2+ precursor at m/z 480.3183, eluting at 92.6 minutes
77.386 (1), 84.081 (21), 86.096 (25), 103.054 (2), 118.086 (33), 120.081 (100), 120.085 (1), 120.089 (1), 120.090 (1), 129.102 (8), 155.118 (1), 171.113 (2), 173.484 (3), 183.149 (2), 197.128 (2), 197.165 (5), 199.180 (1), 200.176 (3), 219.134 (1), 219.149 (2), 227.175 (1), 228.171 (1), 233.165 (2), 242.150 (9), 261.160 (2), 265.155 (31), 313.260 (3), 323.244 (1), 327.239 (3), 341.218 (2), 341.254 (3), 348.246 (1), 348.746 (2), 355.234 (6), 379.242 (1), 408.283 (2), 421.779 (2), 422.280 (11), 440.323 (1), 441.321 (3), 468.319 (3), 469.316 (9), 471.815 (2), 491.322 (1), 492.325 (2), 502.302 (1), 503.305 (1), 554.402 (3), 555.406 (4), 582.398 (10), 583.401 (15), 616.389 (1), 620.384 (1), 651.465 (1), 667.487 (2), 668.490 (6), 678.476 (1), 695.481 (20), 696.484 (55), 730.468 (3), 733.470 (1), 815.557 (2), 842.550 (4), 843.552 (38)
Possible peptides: {"KVLGALLFV": "confident, 99%"}
PTMs: none; Precursor error: +0.5 ppm; Bond coverage: 6 of 8; Taxon: Homo sapiens
Identified fragments:
  118.086 y1
  265.155 y2
  491.322 y4
  228.171 b2
  341.254 b3
  469.316 b5
  582.398 b6
  695.481 b7
  348.246 b7++
  842.550 b8
  421.779 b8++
  323.244 b3-H2O
  200.176 a2
  313.260 a3
  441.321 a5
  554.402 a6
  667.487 a7
  171.113 internal LG
  199.180 internal LL-CO
  227.175 internal LL
  233.165 internal LF-CO
  242.150 internal LGA
  261.160 internal LF
  341.218 internal VLGA
  355.234 internal LGAL
  84.081 imm(K-NH3)
  86.096 imm(L/I)
  120.081 imm(F)

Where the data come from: The material is from Homo sapiens. Experimental condition: run type: fraction series; strain: SK-N-MC expressing HLA-A*02:01; material: cells; health: Ewing sarcoma; treatment: interferon gamma; dose: 100 IU/mL; time: 24 h; extract: HLA class I peptides (bb7.2 immunoprecipitation); fraction: 1. No protease was used to prepare these peptides. Data were collected with HCD fragmentation on Orbitrap Fusion.